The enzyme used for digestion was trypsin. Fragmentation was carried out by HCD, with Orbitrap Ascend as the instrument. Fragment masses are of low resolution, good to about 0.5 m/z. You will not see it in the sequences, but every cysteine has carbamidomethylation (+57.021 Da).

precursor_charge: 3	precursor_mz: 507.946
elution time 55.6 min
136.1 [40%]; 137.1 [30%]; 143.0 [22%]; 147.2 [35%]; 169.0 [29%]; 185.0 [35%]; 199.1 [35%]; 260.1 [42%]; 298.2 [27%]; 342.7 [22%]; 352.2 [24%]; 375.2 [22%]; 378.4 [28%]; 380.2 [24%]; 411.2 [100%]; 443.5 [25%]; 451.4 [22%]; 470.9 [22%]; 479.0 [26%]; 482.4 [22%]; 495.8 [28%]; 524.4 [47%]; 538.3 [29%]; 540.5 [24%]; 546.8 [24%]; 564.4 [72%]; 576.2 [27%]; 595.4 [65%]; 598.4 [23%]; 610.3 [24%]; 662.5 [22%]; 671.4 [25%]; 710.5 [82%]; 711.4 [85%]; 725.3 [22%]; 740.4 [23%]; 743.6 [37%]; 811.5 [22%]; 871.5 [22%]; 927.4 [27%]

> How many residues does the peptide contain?
The peptide is 13 residues long.

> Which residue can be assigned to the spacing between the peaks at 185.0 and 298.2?
The match is leucine or isoleucine (L/I): gap 113.2, residue mass 113.1.

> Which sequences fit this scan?
- GQR(+10)PDFTDAIILR(+10) - 99%

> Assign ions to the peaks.
169.0: b2-NH3
185.0: y1
298.2: y2
352.2: b3
411.2: y3
470.9: y8-H2O(2+)
524.4: y4
564.4: b5
595.4: y5
710.5: y6
711.4: b6
811.5: y7
927.4: b8